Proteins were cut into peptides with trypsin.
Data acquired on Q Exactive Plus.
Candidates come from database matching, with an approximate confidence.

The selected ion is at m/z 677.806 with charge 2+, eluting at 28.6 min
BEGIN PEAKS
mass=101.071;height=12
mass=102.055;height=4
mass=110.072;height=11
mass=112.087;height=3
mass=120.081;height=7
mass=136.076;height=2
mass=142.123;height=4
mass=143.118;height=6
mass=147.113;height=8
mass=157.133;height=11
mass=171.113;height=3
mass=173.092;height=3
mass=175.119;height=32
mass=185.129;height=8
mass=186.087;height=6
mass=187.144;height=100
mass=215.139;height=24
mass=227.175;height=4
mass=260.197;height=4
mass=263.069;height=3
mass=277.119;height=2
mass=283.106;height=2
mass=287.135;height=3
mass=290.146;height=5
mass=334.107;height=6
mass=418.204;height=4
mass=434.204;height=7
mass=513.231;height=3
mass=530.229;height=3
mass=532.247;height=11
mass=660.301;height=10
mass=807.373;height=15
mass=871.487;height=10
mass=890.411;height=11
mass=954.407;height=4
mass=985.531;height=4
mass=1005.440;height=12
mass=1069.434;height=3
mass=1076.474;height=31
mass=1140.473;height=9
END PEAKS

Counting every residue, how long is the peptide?
Residue count: 11.

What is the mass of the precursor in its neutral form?
Evaluating 2 × (m/z − 1.00728) gives 1353.597 Da.

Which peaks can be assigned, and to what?
Imm-Q 101.07; Imm-R-NH3 112.09; Imm-F 120.08; int(IA-CO) 157.13; y1+ 175.12; int(IA) 185.13; a2+ 187.14; b2+ 215.14; int(DM[+15.9949]) 263.07; y2+ 290.15; int(ADM[+15.9949]) 334.11; y3+ 418.20; b5-H2O+ 530.23; y4+ 532.25; y5+ 660.30; y6+ 807.37; y7-CH4SO+ 890.41; y7+ 954.41; y8-CH4SO+ 1005.44; y8+ 1069.43; y9-CH4SO+ 1076.47; y9+ 1140.47

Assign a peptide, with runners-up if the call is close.
TIADM[+15.9949]FQNQDR, probability 99%

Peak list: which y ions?
y1, y2, y3, y4, y5, y6, y7, y8 and y9.

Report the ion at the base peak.
The signal at m/z 187.144 corresponds to a2+, namely the first 2 residues (TI), charge 1+, minus CO.